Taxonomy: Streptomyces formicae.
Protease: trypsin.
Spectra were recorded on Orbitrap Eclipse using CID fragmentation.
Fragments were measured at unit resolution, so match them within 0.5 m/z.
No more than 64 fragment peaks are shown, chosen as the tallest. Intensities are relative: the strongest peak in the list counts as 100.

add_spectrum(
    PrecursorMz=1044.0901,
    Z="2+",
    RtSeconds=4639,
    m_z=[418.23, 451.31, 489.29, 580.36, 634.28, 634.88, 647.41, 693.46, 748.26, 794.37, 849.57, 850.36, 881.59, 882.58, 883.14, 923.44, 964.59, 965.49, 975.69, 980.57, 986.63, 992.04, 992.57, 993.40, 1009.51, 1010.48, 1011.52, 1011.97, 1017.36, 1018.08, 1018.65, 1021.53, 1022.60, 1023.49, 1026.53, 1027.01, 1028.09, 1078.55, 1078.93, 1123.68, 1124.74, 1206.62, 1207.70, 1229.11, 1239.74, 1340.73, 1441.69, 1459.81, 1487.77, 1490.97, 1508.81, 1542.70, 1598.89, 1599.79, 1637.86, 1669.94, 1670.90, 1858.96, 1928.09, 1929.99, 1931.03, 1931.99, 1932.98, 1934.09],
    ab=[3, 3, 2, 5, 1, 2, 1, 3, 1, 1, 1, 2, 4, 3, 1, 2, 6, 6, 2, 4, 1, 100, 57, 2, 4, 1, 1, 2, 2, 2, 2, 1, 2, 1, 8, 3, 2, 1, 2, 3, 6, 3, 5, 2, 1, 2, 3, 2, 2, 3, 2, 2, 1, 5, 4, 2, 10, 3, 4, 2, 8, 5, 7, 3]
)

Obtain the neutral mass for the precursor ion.
Subtract 1.00728 from the m/z and multiply the result by 2: 2086.166 Da.

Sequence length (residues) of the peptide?
14 residues long.

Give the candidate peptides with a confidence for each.
(tmtpro)-IAGTTTDLESTLEK(tmtpro)
How sure: 99%

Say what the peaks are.
451.31 y1, 580.36 y2, 693.46 y3, 881.59 y5, 1123.68 y7, 1669.94 y13, 418.23 b1, 647.41 b4, 849.57 b6, 964.59 b7, 1206.62 b9, 992.57 y6-H2O, 882.58 y5 13C, 993.40 y6-H2O 13C

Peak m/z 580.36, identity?
That peak, m/z 580.36, is y2: the last 2 residues (EK), charge 1+.